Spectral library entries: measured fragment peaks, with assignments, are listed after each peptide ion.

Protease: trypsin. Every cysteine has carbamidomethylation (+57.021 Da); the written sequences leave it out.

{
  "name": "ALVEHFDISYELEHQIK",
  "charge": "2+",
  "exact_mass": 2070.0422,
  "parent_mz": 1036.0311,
  "moz": [110.071,129.102,136.075,147.112,157.133,185.128,266.124,267.108,284.196,285.134,366.176,370.244,371.227,388.254,522.303,525.313,550.297,654.357,669.368,697.365,700.315,767.438,812.392,829.911,842.404,850.913,894.430,896.483,906.430,925.474,962.974,1000.472,1027.023,1059.543,1146.575,1259.657,1374.687,1521.757,1546.737,1658.816],
  "abundance": [100,29,28,25,40,76,38,44,46,25,25,28,30,37,68,99,99,32,25,66,25,39,82,93,36,51,24,25,91,50,27,27,33,27,81,50,84,85,49,28],
  "ion": ["Imm-H","y1-H2O","Imm-Y","y1","a2","b2","int. HQ","int. EH","b3","int. HF","int. VEH","y3-H2O","y3-NH3","y3","a5","y4","b5","y5","a6","b6","","y6","b7","y13 2+","b14 2+","","y14 2+","y7","b15 2+","b8","b16 2+","","prec-H2O 2+","y8","y9","y10","y11","y12","b13","y13"]
}
Certainty: high

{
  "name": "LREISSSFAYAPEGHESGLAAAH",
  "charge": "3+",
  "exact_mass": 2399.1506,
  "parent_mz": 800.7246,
  "moz": [110.071,120.081,136.076,156.077,214.821,227.113,298.151,446.716,451.739,475.226,496.262,588.274,623.793,626.324,755.369,773.414,807.362,878.399,887.920,920.483,931.434,949.439,959.947,963.522,991.519,1002.488,1016.490,1020.472,1052.008,1052.510,1070.483,1087.527,1123.048,1123.549,1126.589,1154.582,1175.542,1197.625,1225.619,1246.579],
  "abundance": [37,16,54,100,11,26,8,8,8,11,11,58,14,14,10,12,9,11,9,21,7,24,14,8,63,8,10,24,16,26,16,20,9,16,9,32,56,24,59,9],
  "ion": ["Imm-H","Imm-F","Imm-Y","y1","","y2","y3","y9 2+","b8-H2O 2+","y10 2+","b9 2+","y12 2+","y13 2+","y7","y8","b7","","","b16 2+","b8","b17 2+","y10","b18 2+","a9","b9","","b19 2+","","b20 2+","b20 2+ iso1","","b21 2+","b22 2+","b22 2+ iso1","a10","b10","y12","a11","b11","y13"]
}
Certainty: high